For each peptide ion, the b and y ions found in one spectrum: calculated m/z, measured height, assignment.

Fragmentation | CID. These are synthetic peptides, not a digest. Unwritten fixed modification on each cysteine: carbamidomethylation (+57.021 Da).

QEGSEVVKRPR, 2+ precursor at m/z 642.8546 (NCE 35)
1110.590  5 [b10]
1027.601  3 [y9]
1013.537  8 [b9]
857.436  2 [b8]
754.505  12 [y6]
729.341  3 [b7]
655.436  7 [y5]
578.825  28 [y10^2+]
556.368  20 [y4]
555.799  8 [b10^2+]
514.304  100 [y9^2+]
485.793  3 [y8^2+]
442.277  2 [y7^2+]
428.273  13 [y3]
377.756  5 [y6^2+]
328.222  2 [y5^2+]
272.172  12 [y2]

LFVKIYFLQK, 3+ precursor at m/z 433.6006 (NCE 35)
811.471  4 [y6]
764.471  2 [b6]
698.387  2 [y5]
601.407  1 [b5]
593.355  44 [y9^2+]
535.324  6 [y4]
519.821  100 [y8^2+]
470.287  5 [y7^2+]
406.239  4 [y6^2+]
388.255  5 [y3]
382.739  2 [b6^2+]
349.697  2 [y5^2+]
268.166  1 [y4^2+]
261.160  11 [b2]

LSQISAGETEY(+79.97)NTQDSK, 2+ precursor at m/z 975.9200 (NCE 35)
1804.727  6 [b16]
1717.695  23 [b15]
1622.658  20 [y14]
1602.668  8 [b14]
1509.574  94 [y13]
1474.610  15 [b13]
1422.542  38 [y12]
1373.562  11 [b12]
1351.505  100 [y11]
1294.484  4 [y10]
1259.519  26 [b11]
1165.441  75 [y9]
1064.393  23 [y8]
1016.490  11 [b10]
935.351  46 [y7]
919.378  11 [y16^2+]
887.447  11 [b9]
875.862  17 [y15^2+]
811.833  25 [y14^2+]
786.399  29 [b8]
755.291  11 [y13^2+]
692.321  25 [y6]
676.256  7 [y11^2+]
657.357  9 [b7]
600.335  17 [b6]
583.224  8 [y9^2+]
578.278  18 [y5]
529.298  17 [b5]
477.230  12 [y4]
442.266  14 [b4]
349.172  13 [y3]
329.182  12 [b3]

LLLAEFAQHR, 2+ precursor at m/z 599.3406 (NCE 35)
1084.590  1 [y9]
1023.562  9 [b9]
971.506  30 [y8]
886.503  7 [b8]
858.422  40 [y7]
787.385  40 [y6]
758.445  5 [b7]
687.408  8 [b6]
658.342  43 [y5]
542.799  20 [y9^2+]
540.339  10 [b5]
512.285  10 [b9^2+]
511.274  28 [y4]
486.257  100 [y8^2+]
440.236  17 [y3]
429.714  13 [y7^2+]
411.297  5 [b4]
394.196  5 [y6^2+]
340.259  10 [b3]
329.675  2 [y5^2+]
312.178  14 [y2]
227.175  15 [b2]
175.119  4 [y1]

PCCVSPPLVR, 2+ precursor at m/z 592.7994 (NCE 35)
1087.539  7 [y9]
1010.480  11 [b9]
927.508  77 [y8]
911.411  3 [b8]
767.477  44 [y7]
701.275  7 [b6]
668.409  100 [y6]
604.222  12 [b5]
581.377  85 [y5]
544.273  31 [y9^2+]
517.190  28 [b4]
484.324  10 [y4]
464.258  3 [y8^2+]
418.121  28 [b3]
387.271  3 [y3]
274.187  2 [y2]
258.091  30 [b2]
175.119  3 [y1]

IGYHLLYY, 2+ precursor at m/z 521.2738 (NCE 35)
928.456  6 [y7]
871.435  5 [y6]
860.466  100 [b7]
697.403  84 [b6]
584.319  11 [b5]
571.313  4 [y4]
471.235  9 [b4]
464.732  7 [y7^2+]
458.229  5 [y3]
436.221  15 [y6^2+]
430.737  22 [b7^2+]
345.145  69 [y2]
182.081  41 [y1]